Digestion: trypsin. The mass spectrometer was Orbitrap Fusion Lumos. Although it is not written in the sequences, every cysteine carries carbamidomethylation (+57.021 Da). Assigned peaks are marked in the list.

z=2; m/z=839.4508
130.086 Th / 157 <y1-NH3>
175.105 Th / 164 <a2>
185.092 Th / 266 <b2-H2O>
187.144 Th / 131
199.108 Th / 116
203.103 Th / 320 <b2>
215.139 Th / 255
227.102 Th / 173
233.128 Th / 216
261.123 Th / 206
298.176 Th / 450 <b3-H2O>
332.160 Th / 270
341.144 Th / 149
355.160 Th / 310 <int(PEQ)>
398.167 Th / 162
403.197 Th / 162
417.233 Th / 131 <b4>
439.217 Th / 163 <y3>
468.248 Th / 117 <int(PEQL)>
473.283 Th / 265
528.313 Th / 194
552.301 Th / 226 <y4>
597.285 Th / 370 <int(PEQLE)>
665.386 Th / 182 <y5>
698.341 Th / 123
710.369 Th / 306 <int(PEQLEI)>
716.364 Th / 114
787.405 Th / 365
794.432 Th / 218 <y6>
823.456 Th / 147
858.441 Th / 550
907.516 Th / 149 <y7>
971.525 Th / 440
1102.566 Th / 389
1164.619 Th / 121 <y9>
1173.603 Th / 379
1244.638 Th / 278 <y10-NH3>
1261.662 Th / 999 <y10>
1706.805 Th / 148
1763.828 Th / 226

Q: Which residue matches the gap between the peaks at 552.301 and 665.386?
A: That is a gap of 113.085, so it matches leucine or isoleucine (L/I) (residue mass 113.084).

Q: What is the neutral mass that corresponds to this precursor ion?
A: Using (m/z − 1.00728) × 2, the mass is 1676.887 Da.

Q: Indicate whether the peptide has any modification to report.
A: No, there is none to report.

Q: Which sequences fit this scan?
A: TTITPEQLEILYEK
How sure: confident, 99%

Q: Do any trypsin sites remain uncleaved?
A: It has none.

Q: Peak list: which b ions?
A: b2 and b4.